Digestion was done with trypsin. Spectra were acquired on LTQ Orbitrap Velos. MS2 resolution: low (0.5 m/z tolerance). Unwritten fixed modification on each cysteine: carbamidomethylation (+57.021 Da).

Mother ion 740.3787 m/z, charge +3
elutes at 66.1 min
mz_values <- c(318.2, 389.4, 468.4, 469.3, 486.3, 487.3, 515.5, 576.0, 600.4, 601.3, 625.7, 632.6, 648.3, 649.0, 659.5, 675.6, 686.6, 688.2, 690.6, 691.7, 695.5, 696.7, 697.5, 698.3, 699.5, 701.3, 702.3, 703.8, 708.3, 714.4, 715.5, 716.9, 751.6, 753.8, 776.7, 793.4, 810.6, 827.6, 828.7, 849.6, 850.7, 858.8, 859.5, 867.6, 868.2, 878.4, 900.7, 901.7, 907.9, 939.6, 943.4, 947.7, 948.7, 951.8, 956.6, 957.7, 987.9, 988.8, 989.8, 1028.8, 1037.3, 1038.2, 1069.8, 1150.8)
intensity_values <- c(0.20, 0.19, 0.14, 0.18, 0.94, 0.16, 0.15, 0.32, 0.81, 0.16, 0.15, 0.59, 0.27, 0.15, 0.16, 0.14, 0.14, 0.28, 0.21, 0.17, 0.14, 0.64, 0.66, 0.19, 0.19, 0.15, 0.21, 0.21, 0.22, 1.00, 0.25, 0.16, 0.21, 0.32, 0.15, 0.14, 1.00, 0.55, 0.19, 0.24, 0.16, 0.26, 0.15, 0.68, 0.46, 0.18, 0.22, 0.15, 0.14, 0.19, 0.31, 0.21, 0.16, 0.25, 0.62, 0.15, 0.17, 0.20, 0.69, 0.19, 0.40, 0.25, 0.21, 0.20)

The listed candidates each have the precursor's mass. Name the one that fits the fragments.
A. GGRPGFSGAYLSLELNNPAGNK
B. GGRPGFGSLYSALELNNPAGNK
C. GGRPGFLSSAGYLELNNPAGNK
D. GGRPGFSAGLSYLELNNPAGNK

Result: D, GGRPGFSAGLSYLELNNPAGNK. Compare the matched b and y ions: 19 for A, 18 for B, 19 for C and 21 for D.

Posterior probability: 99%
Matched peaks:
y3+ 318.2
y4+ 389.4
y5+ 486.3
y6+ 600.4
y7+ 714.4
y8+ 827.6
y9+ 956.6
y13++ 716.9
b7+ 659.5
b12++ 576.0
b13++ 632.6
b15++ 753.8
b16++ 810.6
b17++ 867.6
b19++ 951.8
b21++ 1037.3
y5-NH3+ 469.3
b14++ or y20-H2O+++ 696.7
y5+ M+1 487.3
y6+ M+1 601.3
y7+ M+1 715.5
y8+ M+1 828.7
y9+ M+1 957.7